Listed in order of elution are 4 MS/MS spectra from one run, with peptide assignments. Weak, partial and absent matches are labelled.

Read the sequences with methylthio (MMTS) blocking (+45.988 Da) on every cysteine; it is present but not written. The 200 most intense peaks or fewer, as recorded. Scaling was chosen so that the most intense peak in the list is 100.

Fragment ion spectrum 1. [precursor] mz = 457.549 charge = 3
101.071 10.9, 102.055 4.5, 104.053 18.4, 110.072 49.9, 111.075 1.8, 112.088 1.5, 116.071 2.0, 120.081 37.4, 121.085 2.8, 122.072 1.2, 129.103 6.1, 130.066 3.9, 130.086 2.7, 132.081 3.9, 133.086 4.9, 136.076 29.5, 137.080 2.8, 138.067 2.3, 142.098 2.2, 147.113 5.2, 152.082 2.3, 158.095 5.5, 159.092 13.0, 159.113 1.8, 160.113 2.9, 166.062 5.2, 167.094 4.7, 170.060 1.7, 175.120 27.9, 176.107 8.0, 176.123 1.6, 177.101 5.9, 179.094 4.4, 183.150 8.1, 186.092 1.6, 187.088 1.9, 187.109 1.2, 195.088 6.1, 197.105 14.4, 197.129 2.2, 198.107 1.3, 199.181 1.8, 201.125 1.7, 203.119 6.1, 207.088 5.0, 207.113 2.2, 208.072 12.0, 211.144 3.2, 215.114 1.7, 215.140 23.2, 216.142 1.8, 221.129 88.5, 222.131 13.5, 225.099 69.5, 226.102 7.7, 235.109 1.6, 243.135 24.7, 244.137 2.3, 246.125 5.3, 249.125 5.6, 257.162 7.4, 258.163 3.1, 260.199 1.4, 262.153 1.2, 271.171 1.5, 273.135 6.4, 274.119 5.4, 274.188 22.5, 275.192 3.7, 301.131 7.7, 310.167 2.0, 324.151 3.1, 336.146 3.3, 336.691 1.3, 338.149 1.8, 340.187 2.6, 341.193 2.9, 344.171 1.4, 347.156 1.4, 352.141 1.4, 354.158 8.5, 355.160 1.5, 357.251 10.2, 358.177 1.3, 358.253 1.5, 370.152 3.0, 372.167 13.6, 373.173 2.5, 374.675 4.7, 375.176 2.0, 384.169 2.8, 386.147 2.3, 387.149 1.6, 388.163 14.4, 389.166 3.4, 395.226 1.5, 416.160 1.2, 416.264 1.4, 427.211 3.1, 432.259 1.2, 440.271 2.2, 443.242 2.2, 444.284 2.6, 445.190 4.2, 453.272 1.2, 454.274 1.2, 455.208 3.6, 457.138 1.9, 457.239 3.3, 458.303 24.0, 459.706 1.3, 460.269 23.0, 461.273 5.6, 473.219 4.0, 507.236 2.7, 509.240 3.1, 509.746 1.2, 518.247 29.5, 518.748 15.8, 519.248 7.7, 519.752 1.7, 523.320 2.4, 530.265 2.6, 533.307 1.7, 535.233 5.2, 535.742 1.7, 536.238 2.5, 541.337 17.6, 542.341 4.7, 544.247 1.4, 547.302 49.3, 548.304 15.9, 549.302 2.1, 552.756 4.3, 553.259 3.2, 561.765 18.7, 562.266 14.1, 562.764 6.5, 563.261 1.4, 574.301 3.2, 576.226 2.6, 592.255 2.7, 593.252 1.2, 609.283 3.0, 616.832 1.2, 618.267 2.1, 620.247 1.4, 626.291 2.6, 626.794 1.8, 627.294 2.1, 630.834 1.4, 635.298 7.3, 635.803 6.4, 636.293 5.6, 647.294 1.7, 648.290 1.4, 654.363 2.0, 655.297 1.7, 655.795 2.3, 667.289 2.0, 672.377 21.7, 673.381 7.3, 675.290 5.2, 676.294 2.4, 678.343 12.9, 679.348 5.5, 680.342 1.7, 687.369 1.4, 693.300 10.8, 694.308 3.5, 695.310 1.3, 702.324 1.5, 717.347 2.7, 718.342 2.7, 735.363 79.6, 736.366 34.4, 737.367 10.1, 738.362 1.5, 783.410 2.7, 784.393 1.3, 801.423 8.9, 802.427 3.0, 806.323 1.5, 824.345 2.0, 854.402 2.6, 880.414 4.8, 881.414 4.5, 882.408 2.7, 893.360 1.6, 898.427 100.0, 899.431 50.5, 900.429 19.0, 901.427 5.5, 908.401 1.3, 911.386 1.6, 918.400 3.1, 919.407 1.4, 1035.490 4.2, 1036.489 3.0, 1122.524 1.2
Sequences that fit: no reliable match

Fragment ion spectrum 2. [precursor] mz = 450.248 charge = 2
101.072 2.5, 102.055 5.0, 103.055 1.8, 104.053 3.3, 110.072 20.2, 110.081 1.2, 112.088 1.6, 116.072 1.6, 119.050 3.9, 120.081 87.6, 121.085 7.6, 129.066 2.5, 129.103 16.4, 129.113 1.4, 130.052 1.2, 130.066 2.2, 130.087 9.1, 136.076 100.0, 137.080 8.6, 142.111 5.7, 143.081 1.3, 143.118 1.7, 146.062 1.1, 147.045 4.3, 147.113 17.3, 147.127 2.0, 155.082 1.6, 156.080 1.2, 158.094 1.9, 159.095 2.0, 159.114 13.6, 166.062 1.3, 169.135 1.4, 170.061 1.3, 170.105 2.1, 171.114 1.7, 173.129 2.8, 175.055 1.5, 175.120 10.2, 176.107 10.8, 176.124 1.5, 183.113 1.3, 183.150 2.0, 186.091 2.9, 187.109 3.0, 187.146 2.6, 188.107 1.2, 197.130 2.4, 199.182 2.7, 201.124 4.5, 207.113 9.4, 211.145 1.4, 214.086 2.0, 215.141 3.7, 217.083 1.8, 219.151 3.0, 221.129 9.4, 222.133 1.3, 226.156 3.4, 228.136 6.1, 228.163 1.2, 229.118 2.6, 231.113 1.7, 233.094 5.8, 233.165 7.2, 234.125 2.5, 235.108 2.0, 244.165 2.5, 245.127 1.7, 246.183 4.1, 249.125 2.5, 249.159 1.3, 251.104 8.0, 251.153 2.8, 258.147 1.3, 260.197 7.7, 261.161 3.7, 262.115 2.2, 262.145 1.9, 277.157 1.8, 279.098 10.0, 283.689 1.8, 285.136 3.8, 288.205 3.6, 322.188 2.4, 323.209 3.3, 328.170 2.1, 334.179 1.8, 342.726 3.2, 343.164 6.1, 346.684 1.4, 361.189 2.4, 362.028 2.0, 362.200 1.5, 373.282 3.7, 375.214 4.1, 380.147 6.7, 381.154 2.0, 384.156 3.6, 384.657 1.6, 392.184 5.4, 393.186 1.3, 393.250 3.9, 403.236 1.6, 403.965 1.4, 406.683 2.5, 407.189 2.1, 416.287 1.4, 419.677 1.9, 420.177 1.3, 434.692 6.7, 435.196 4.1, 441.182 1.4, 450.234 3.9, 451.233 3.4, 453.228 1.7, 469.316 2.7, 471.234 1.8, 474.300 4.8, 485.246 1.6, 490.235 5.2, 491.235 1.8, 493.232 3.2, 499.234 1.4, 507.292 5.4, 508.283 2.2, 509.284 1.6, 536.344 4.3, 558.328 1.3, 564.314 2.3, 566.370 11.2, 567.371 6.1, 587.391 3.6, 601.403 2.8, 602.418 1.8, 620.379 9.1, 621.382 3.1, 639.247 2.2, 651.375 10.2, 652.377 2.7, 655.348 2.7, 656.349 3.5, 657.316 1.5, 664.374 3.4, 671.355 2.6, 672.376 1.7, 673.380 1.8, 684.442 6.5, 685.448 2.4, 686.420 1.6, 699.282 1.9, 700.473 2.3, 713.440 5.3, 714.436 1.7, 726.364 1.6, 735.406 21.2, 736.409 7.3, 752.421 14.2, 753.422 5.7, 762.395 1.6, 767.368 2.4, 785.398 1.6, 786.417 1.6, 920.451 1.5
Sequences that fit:
1) FTDYLLK: 0.95
Annotated peaks: Y immonium at 136.08, F immonium at 120.08, y_1 at 147.11, y_1-18 at 129.10, y_6 at 752.42, y_5 at 651.38, int DY at 279.10, a_2 at 221.13, y_1-17 at 130.09, Y immonium 13C at 137.08, int DY-28 at 251.10, y_2 at 260.20, F immonium 13C at 121.09, int TDY at 380.15, y_6 13C at 753.42, int DYL at 392.18, y_4 at 536.34, y_3 at 373.28, int TDYL at 493.23, y_5 13C at 652.38, b_2 at 249.13, int TDY 13C at 381.15, int YL at 277.16, int TD at 217.08, b_2-18 at 231.11, int DYL 13C at 393.19, a_2 13C at 222.13, int YL-28 at 249.16

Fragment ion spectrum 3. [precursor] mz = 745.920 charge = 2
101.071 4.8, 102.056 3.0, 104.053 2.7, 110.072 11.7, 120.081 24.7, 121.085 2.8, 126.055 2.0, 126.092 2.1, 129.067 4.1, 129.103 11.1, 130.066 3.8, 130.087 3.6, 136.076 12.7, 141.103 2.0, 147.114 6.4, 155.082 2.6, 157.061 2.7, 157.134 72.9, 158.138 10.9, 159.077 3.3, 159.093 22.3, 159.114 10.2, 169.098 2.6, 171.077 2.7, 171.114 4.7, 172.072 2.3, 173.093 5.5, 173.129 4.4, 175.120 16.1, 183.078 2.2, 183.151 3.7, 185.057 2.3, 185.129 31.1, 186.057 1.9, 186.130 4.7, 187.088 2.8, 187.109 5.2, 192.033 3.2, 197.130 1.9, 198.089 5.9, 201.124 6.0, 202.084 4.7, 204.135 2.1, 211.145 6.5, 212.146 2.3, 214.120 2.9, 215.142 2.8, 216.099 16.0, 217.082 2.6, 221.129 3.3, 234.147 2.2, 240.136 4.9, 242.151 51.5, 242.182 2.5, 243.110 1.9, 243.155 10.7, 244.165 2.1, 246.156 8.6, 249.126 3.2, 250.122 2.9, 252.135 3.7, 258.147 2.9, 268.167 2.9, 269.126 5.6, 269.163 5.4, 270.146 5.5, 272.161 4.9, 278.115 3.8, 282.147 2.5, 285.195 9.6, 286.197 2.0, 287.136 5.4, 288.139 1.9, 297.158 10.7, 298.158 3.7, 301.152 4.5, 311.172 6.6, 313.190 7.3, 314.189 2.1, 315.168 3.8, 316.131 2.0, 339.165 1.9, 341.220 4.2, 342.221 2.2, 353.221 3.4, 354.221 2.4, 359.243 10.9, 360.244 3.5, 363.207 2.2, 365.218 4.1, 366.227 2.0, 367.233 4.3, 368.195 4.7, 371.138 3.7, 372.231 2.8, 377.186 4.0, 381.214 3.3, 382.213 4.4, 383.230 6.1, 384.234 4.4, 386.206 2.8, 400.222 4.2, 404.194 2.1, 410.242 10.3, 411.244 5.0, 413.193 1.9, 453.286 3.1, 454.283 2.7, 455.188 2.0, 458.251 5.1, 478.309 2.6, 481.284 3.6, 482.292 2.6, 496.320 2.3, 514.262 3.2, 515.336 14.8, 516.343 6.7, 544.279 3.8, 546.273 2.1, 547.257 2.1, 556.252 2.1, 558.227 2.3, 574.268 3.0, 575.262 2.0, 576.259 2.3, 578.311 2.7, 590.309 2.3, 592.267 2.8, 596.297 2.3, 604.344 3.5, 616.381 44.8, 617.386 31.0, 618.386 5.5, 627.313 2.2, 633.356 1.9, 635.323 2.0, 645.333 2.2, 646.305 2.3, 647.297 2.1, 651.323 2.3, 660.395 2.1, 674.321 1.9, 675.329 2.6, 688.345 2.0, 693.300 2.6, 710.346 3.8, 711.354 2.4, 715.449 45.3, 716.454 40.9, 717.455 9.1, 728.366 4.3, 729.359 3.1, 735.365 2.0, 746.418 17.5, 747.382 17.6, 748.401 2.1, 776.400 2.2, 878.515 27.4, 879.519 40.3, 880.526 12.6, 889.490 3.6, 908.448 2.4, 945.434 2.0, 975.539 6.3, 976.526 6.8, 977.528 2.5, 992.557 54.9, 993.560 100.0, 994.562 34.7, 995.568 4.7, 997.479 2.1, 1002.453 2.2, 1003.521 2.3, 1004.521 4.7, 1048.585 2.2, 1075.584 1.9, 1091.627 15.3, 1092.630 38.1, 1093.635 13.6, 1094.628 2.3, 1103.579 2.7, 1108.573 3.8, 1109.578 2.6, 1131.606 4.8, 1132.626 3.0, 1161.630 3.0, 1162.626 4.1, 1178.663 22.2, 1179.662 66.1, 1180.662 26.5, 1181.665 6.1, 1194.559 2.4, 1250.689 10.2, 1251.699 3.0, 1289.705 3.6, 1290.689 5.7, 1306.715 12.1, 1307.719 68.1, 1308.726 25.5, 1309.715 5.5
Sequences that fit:
1) AIGASVNYVTGVIAR: 0.99
Annotated peaks: a_2 at 157.13, y_9 at 992.56, b_3 at 242.15, y_7 at 715.45, y_6 at 616.38, y_7 13C at 716.45, b_2 at 185.13, y_6 13C at 617.39, y_8 at 878.52, y_11 at 1178.66, y_1 at 175.12, int GAS at 216.10, y_10 at 1091.63, y_5 at 515.34, Y immonium at 136.08, y_13 at 1306.72, a_2 13C at 158.14, y_3 at 359.24, b_3 13C at 243.16, int SV-28 at 159.11, a_4 at 285.20, y_7 13C2 at 717.46, y_2 at 246.16, b_4 at 313.19, b_10 at 976.53, y_5 13C at 516.34, y_9-17 at 975.54, int VT at 201.12, int GAS-18 at 198.09, y_6 13C2 at 618.39, int SV at 187.11, int ASV-18 at 240.14, int GA-28 at 101.07, int IG at 171.11, b_2 13C at 186.13, int SVN at 301.15, b_5-18 at 382.21, int VT-28 at 173.13, b_5 at 400.22, int GVIA at 341.22, y_11-17 13C at 1162.63, int GA at 129.07, int VNY at 377.19, int NY at 278.12, int GASV at 315.17, b_6-18 at 481.28, y_13-17 at 1289.71, y_3 13C at 360.24, int AS at 159.08, y_11-17 at 1161.63, int ASV at 258.15, int VN at 214.12, int NY-28 at 250.12, int SV-18 at 169.10, b_10 13C at 977.53, b_8 at 776.40, int GVIA 13C at 342.22, a_8 at 748.40, a_4 13C at 286.20

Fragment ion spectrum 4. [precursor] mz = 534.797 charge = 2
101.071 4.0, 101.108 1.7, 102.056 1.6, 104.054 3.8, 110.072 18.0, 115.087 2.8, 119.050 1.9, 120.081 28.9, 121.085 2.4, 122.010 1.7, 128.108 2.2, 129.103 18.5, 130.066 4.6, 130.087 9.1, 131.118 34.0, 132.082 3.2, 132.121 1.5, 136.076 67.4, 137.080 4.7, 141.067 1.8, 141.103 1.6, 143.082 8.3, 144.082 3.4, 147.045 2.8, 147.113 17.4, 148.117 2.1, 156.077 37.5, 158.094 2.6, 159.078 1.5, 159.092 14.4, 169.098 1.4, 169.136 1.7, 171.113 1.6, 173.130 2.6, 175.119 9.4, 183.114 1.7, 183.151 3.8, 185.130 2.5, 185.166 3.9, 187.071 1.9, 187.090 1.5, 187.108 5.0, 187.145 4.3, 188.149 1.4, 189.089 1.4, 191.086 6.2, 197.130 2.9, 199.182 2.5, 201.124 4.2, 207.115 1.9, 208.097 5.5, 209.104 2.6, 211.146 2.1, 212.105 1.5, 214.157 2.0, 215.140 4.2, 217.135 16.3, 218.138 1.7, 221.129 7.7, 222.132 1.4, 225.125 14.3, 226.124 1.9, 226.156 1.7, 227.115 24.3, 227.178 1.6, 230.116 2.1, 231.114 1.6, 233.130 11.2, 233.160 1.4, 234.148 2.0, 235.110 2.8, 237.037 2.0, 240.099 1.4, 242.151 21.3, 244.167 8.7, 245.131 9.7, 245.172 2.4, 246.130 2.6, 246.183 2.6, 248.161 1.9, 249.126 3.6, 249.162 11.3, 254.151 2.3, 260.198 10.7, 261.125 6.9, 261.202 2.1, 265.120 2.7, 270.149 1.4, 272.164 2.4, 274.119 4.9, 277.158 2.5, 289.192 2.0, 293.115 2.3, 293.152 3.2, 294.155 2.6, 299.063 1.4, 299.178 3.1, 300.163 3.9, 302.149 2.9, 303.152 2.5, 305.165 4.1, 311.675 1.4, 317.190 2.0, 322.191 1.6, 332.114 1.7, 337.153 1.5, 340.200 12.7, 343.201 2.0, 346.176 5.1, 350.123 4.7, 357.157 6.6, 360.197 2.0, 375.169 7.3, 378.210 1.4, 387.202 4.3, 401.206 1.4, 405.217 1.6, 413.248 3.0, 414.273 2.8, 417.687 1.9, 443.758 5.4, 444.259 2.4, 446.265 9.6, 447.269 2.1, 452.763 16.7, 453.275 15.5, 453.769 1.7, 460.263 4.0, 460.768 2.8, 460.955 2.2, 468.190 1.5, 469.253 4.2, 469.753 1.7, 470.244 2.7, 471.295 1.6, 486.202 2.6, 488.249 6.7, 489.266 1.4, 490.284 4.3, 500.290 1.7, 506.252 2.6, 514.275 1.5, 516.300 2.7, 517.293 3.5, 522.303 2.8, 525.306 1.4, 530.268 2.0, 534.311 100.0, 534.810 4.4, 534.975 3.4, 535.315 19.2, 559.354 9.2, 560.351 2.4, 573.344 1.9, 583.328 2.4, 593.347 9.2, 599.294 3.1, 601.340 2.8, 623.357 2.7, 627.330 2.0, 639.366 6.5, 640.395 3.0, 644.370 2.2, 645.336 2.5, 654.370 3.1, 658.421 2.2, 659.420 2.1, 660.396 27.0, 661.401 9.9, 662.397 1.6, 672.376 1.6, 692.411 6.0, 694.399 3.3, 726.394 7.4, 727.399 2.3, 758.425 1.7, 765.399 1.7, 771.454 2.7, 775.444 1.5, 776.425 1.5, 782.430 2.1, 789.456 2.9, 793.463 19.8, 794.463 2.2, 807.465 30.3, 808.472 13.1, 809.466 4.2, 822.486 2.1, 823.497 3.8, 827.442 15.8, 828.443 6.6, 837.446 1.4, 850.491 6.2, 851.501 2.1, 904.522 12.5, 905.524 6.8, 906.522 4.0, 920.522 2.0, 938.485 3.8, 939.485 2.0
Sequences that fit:
1) LQTSWLLAH: 0.98
Annotated peaks: y_1 at 156.08, y_2 at 227.12, b_2 at 242.15, H immonium at 110.07, y_7 at 827.44, W immonium at 159.09, b_2-17 at 225.13, y_3 at 340.20, y_6 at 726.39, int TSW at 375.17, int TSWL at 488.25, int TSW-18 at 357.16, y_7 13C at 828.44, y_5 at 639.37, int SWL at 387.20, y_8-18^2 at 469.25, Q immonium at 101.07, y_8-17 at 938.49, y_2-18 at 209.10, y_6 13C at 727.40, b_3 at 343.20, y_8-17 13C at 939.49, a_2 at 214.16, int SWLL at 500.29, y_8-18^2 13C at 469.75, y_7-18^2 at 405.22, y_3-18 at 322.19
Probable co-eluting peptide: YPFTIGELK/2 at m/z 534.29, with y_1 at 147.11, y_2 at 260.20, b_2 at 261.13, y_4 at 446.27, y_6 at 660.40, y_7 at 807.47, y_8 at 904.52

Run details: The specimen is from Saccharomyces cerevisiae. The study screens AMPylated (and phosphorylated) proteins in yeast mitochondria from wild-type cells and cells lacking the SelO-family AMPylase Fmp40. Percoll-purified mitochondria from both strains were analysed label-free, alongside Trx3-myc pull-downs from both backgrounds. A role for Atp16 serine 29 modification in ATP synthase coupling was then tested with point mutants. Experimental condition: material: mitochondria; method: Orbitrap Exploris 480, DDA positive mode. The proteins were cleaved with trypsin.